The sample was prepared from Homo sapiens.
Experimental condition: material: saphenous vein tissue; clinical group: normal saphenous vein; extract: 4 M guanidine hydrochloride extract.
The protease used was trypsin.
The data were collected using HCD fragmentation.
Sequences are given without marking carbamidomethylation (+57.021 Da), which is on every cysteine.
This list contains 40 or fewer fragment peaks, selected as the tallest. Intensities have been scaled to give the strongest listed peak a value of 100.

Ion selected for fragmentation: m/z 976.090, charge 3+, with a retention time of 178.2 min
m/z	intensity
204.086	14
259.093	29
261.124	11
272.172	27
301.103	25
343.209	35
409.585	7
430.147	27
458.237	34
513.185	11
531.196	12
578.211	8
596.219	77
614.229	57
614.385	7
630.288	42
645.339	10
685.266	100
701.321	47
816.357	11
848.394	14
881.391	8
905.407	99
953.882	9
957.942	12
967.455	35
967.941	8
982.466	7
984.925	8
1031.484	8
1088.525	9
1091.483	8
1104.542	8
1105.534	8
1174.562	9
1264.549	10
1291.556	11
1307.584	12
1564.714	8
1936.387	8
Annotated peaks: 272.172 y(2) +PR; 343.209 y(3) +A; 458.237 y(4) +D; 630.288 y(6) +GD; 701.321 y(7) +A; 848.394 y(8) +F; 905.407 y(9) +G; 1104.542 y(11) +KA
Proposed sequence: [Acetyl]-MDDDIAALVVDNGSGM[Oxidation]CKAGFAGDDAPR
Probability: 60%
Close rivals: [Acetyl]-M[Oxidation]DDDIAALVVDNGSGMCKAGFAGDDAPR, 30%
Species: Homo sapiens